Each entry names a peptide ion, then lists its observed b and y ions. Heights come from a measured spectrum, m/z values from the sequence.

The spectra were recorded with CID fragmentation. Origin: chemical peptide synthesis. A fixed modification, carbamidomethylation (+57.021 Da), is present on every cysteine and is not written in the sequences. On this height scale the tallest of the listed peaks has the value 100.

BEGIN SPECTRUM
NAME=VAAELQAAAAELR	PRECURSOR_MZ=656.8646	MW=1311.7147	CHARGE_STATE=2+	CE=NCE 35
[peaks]
mz=242.150; h=8.0; ion=b3 | mz=288.203; h=27.0; ion=y2 | mz=371.193; h=15.0; ion=b4 | mz=417.246; h=50.0; ion=y3 | mz=471.772; h=5.0; ion=y9++ | mz=484.277; h=33.0; ion=b5 | mz=488.283; h=78.0; ion=y4 | mz=536.293; h=3.0; ion=y10++ |
mz=559.320; h=80.0; ion=y5 | mz=571.812; h=34.0; ion=y11++ | mz=607.330; h=6.0; ion=y12++ | mz=612.335; h=44.0; ion=b6 | mz=630.357; h=90.0; ion=y6 | mz=683.372; h=43.0; ion=b7 | mz=701.394; h=89.0; ion=y7 | mz=754.409; h=44.0; ion=b8 |
mz=825.446; h=49.0; ion=b9 | mz=829.453; h=100.0; ion=y8 | mz=896.484; h=32.0; ion=b10 | mz=942.537; h=47.0; ion=y9 | mz=1025.526; h=21.0; ion=b11 | mz=1071.579; h=15.0; ion=y10 | mz=1138.610; h=10.0; ion=b12 | mz=1142.616; h=13.0; ion=y11
END SPECTRUM

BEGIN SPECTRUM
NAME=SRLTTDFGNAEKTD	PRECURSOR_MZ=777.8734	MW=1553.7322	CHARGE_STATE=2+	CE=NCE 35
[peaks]
mz=235.092; h=1.0; ion=y2 | mz=244.140; h=2.0; ion=b2 | mz=363.187; h=10.0; ion=y3 | mz=458.272; h=3.0; ion=b4 | mz=492.230; h=5.0; ion=y4 | mz=496.743; h=2.0; ion=b9++ | mz=532.262; h=6.0; ion=b10++ | mz=549.241; h=4.0; ion=y10++ |
mz=559.320; h=4.0; ion=b5 | mz=563.267; h=4.0; ion=y5 | mz=656.307; h=2.0; ion=y12++ | mz=660.831; h=8.0; ion=b12++ | mz=674.347; h=98.0; ion=b6 | mz=677.310; h=3.0; ion=y6 | mz=711.355; h=100.0; ion=b13++ | mz=734.332; h=9.0; ion=y7 |
mz=821.415; h=17.0; ion=b7 | mz=878.437; h=6.0; ion=b8 | mz=881.400; h=58.0; ion=y8 | mz=992.480; h=17.0; ion=b9 | mz=996.427; h=3.0; ion=y9 | mz=1063.517; h=32.0; ion=b10 | mz=1097.475; h=3.0; ion=y10 | mz=1192.559; h=87.0; ion=b11 |
mz=1198.522; h=2.0; ion=y11 | mz=1311.606; h=4.0; ion=y12 | mz=1320.654; h=13.0; ion=b12
END SPECTRUM

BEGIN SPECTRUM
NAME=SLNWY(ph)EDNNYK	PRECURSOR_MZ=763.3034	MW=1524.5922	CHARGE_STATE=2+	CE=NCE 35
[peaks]
mz=310.176; h=6.0; ion=y2 | mz=315.166; h=11.0; ion=b3 | mz=424.219; h=7.0; ion=y3 | mz=501.246; h=17.0; ion=b4 | mz=513.184; h=2.0; ion=y7++ | mz=538.262; h=10.0; ion=y4 | mz=606.224; h=20.0; ion=y8++ | mz=653.289; h=19.0; ion=y5 |
mz=663.245; h=100.0; ion=y9++ | mz=719.787; h=25.0; ion=y10++ | mz=744.275; h=37.0; ion=b5 | mz=782.332; h=35.0; ion=y6 | mz=873.318; h=7.0; ion=b6 | mz=988.345; h=8.0; ion=b7 | mz=1025.361; h=76.0; ion=y7 | mz=1102.388; h=5.0; ion=b8 |
mz=1211.441; h=39.0; ion=y8 | mz=1216.431; h=6.0; ion=b9 | mz=1325.483; h=12.0; ion=y9 | mz=1379.494; h=7.0; ion=b10
END SPECTRUM

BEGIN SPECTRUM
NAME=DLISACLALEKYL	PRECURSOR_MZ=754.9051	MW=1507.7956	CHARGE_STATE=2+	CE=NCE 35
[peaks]
mz=229.118; h=3.0; ion=b2 | mz=295.165; h=26.0; ion=y2 | mz=342.202; h=10.0; ion=b3 | mz=368.716; h=2.0; ion=y6++ | mz=423.260; h=18.0; ion=y3 | mz=429.234; h=3.0; ion=b4 | mz=500.271; h=5.0; ion=b5 | mz=552.303; h=11.0; ion=y4 |
mz=607.826; h=81.0; ion=b11++ | mz=640.850; h=9.0; ion=y11++ | mz=660.302; h=6.0; ion=b6 | mz=665.387; h=11.0; ion=y5 | mz=689.358; h=100.0; ion=b12++ | mz=736.424; h=12.0; ion=y6 | mz=773.386; h=9.0; ion=b7 | mz=844.423; h=22.0; ion=b8 |
mz=849.508; h=2.0; ion=y7 | mz=957.507; h=24.0; ion=b9 | mz=1009.539; h=7.0; ion=y8 | mz=1080.576; h=3.0; ion=y9 | mz=1086.550; h=68.0; ion=b10 | mz=1167.608; h=13.0; ion=y10 | mz=1214.645; h=83.0; ion=b11 | mz=1280.692; h=1.0; ion=y11 |
mz=1377.708; h=9.0; ion=b12
END SPECTRUM